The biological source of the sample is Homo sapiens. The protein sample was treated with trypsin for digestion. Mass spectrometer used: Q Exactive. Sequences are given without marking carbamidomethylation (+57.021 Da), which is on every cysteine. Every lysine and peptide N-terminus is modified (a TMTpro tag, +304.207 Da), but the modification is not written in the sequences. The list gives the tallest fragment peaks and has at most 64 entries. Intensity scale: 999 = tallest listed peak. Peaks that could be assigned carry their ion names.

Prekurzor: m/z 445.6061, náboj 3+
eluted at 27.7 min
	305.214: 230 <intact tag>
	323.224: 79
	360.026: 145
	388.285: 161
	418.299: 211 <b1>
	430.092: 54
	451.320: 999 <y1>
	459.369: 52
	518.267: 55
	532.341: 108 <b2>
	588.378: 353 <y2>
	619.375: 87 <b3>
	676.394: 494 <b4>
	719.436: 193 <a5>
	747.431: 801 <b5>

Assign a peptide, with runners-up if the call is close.
INSGAHK [99%]